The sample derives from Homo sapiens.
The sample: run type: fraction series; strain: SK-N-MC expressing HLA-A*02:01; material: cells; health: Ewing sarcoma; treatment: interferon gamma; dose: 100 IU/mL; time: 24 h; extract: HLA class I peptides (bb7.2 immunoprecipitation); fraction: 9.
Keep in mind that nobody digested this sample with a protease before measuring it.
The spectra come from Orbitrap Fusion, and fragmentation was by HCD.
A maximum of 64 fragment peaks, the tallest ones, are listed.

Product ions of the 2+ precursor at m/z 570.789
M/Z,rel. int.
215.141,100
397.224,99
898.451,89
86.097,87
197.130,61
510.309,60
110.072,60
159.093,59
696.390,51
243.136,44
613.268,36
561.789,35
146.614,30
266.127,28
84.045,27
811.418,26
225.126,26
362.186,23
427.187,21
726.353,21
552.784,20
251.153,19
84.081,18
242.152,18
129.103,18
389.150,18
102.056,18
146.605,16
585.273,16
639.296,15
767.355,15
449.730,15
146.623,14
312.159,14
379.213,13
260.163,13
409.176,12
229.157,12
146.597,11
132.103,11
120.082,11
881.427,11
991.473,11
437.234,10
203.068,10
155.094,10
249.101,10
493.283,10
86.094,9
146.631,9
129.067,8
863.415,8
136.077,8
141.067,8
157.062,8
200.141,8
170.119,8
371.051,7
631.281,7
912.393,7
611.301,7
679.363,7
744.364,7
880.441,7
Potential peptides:
1. ELSDWIHQL (confidence 99%)
Molecular formula: C52H77N13O16
Bonds covered: 7 of 8
Taxon: Homo sapiens
Measured neutral mass: 1139.563 Da
Order taken from the database: E1-L2
Peak identities:
- a2, 215.141
- y3, 397.224
- y7, 898.451
- Imm-L/I, 86.097
- y4, 510.309
- Imm-H, 110.072
- Imm-W, 159.093
- y5, 696.390
- b2, 243.136
- b5-H2O, 613.268
- precursor-H2O++, 561.789
- int HQ, 266.127
- Imm-E-H2O, 84.045
- y6, 811.418
- b2-H2O, 225.126
- b4-H2O, 427.187
- b6-H2O, 726.353
- int IH, 251.153
- y2-H2O, 242.152
- int SDW, 389.150
- a1, 102.056
- y7++, 449.730
- b3-H2O, 312.159
- y3-H2O, 379.213
- y2, 260.163
- y1, 132.103
- b7, 881.427
- b8-H2O, 991.473
- int WIH, 437.234
- int SD, 203.068
- y4-NH3, 493.283
- b7-H2O, 863.415
- b5, 631.281
- y5-NH3, 679.363
- b6, 744.364
- y7-H2O, 880.441